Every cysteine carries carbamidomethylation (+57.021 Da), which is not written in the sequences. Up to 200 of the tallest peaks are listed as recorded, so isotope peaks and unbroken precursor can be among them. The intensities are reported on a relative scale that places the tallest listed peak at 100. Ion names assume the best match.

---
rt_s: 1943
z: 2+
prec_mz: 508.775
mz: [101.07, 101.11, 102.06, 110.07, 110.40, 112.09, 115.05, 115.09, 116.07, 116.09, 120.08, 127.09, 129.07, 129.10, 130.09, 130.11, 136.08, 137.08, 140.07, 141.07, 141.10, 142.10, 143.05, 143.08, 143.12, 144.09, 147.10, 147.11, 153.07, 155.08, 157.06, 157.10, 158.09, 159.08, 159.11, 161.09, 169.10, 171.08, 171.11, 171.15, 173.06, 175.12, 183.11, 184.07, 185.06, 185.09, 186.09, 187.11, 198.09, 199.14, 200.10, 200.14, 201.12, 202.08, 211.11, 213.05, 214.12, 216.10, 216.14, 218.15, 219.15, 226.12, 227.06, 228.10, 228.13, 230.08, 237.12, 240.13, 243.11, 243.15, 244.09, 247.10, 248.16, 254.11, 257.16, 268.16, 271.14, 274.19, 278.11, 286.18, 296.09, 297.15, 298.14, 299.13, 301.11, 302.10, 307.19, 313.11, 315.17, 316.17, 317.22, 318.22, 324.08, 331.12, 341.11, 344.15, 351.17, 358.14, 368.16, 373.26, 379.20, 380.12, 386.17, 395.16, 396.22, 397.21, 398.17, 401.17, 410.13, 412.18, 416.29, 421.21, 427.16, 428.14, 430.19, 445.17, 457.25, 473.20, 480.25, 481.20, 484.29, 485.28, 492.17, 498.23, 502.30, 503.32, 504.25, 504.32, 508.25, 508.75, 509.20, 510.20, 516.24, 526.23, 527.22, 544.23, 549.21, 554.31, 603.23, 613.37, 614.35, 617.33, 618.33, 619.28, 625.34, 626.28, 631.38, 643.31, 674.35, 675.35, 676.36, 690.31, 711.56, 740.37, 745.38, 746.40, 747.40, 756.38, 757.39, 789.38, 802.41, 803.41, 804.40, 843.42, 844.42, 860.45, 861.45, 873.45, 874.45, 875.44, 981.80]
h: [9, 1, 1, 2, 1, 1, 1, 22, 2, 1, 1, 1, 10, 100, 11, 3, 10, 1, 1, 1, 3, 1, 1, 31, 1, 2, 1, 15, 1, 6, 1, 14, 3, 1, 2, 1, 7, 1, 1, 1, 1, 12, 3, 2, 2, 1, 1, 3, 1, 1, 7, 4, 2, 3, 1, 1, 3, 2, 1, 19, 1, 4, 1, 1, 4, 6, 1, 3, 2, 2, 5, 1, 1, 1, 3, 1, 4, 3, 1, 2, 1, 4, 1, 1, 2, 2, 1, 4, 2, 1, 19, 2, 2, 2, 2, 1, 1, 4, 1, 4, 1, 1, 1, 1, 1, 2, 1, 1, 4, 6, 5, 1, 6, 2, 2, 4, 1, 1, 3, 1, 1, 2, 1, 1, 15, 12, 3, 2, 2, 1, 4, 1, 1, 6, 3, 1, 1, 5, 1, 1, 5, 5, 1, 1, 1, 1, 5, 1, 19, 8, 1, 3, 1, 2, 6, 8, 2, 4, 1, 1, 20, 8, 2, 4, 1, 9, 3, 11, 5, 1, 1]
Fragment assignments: 147.11 is y1 +K, 218.15 is y2 +A, 317.22 is y3 +V, 416.29 is y4 +V, 503.32 is y5 +S, 631.38 is y6 +Q, 746.40 is y7 +D, 860.45 is y8 +N, 157.10 is b2 +GV, 271.14 is b3 +N, 386.17 is b4 +D, 130.09 is y1-NH3, 200.14 is y2-H2O, 201.12 is y2-NH3, 613.37 is y6-H2O, 614.35 is y6-NH3, 307.19 is y6-H2O^2, 843.42 is y8-NH3, 254.11 is b3-NH3, 368.16 is b4-H2O, 129.10 is a2, 243.15 is a3, 268.16 is internal SVV-H2O, 286.18 is internal SVV, 297.15 is internal QSV-H2O, 313.11 is internal DQS-H2O, 315.17 is internal QSV, 331.12 is internal DQS, 358.14 is internal NDQ, 430.19 is internal DQSV, 445.17 is internal NDQS, 101.07 is immonium Q, 101.11 is immonium K, 130.11 is a2 M+1, 219.15 is y2 M+1, 316.17 is internal QSV M+1, 318.22 is y3 M+1, 504.32 is y5 M+1, 747.40 is y7 M+1, 844.42 is y8-NH3 M+1, 861.45 is y8 M+1
ID: GVNDQSVVAK, almost certain, 99%
PTMs: none
Chemical formula: C42H73N13O16
Calculated monoisotopic mass: 1015.5298 Da
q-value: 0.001
Cleavage: one end was not made by the enzyme

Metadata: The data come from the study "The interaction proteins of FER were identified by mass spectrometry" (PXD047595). Sample from Arabidopsis thaliana. The sample: genotype: FER-GFP transgenic; treatment: FER-GFP pull-down. Digestion was done with trypsin. Acquired on Q Exactive Plus with HCD.